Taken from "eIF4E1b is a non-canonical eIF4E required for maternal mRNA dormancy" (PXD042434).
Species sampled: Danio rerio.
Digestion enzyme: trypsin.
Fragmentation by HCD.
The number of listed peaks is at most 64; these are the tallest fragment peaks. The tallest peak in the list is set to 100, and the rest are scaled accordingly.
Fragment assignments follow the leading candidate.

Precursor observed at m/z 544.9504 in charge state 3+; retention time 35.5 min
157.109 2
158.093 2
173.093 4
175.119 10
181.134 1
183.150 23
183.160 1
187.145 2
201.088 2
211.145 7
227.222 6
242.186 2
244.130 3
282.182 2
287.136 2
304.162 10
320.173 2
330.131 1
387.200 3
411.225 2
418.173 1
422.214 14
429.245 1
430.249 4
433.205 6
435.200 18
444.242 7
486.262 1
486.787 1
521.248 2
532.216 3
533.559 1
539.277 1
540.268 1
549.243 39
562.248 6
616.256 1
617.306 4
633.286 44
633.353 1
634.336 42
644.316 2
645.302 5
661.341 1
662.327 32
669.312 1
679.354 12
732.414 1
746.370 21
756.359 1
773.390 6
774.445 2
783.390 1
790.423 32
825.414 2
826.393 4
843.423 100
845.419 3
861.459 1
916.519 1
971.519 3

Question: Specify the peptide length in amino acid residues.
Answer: 13 residues long.

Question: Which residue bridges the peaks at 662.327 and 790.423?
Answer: For a gap of 128.096, the match is lysine (K), with residue mass 128.095.

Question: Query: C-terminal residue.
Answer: It is arginine (R).

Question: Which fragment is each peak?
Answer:
843.423: y7
633.286: y5
634.336: a5
549.243: b4
790.423: b6
662.327: b5
183.150: int. PI-CO
746.370: y6
435.200: b3
422.214: y7++
175.119: y1
304.162: y2
444.242: b7++
211.145: int. PI
562.248: y4
433.205: y3
773.390: b6-NH3
645.302: b5-NH3
826.393: y7-NH3
173.093: int. AE-CO
532.216: b4-NH3
387.200: b6-NH3++
971.519: y8
158.093: y1-NH3
521.248: a4
411.225: int. PIAE
320.173: b2
825.414: y7-H2O
287.136: y2-NH3
282.182: int. PIA
242.186: int. LK
644.316: b5-H2O
201.088: int. AE
157.109: y1-H2O
418.173: b3-NH3
616.256: y5-NH3
540.268: int. PIAEE
486.262: y8++
539.277: parent-NH3+++
330.131: int. AEE
669.312: int. PIAEEE

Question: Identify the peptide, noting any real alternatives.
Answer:
1. RYDNLKPIAEEER [99%]

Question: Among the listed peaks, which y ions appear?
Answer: y1, y2, y3, y4, y5, y6, y7 and y8.

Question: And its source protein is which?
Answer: ATP synthase F(0) complex subunit e, mitochondrial (atp5meb, Q08C42), residues 29 to 41.

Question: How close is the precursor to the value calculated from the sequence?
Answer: Calculated m/z 544.9495 implies an error of +1.6 ppm.

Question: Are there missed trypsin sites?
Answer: Cleavage did not occur after R1; the total is 1.